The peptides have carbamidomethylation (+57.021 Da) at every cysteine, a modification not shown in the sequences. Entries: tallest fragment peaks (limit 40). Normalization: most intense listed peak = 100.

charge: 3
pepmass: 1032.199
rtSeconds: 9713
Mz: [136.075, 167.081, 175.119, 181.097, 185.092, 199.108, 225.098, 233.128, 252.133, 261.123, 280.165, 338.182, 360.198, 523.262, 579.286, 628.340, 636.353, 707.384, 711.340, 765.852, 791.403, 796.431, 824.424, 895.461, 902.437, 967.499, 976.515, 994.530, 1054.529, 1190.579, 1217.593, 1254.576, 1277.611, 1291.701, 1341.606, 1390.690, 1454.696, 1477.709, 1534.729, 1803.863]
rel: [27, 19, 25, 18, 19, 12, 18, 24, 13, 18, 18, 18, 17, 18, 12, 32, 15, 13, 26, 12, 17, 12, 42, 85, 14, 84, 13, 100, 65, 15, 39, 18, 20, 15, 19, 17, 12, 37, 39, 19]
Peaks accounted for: 175.119 y1, 360.198 y3, 523.262 y4, 707.384 y6, 967.499 y8, 1054.529 y9, 1217.593 y10, 1477.709 y12, 1534.729 y13, 1803.863 y16, 902.437 y16++, 225.098 b2, 338.182 b3, 711.340 b8, 824.424 b9, 895.461 b10, 994.530 b11, 1291.701 b14, 579.286 b6-H2O, 976.515 b11-H2O, 796.431 a9, 167.081 int(PS-H2O), 181.097 int(PT-H2O), 185.092 int(PS), 199.108 int(PT), 233.128 int(PY-CO), 261.123 int(PY), 136.075 immonium Y
Potential peptides:
1) SHLSTAGGLAVPSLPTAGPYYSPYALYGQR | 0.99
Share of listed intensity explained: 80%
Bond coverage: 16 of 29
Source protein: Zinc finger protein 703 (ZNF703, Q9H7S9)
Location: 551-580
Protein's organism: Homo sapiens
Precursor neutral mass: 3093.575 Da
Order not shown by the fragments: S1-H2, S4-G8, P12-L14, P15-A17, P19-Y20, P23-Y24, A25-L26, G28-Q29

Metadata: The specimen is from Homo sapiens. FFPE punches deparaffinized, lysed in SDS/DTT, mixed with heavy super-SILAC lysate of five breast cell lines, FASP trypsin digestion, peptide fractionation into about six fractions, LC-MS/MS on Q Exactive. The sample: material: breast tumour tissue (FFPE) spiked with super-SILAC mix. Cleavage enzyme: trypsin. Which fragmentation method? HCD.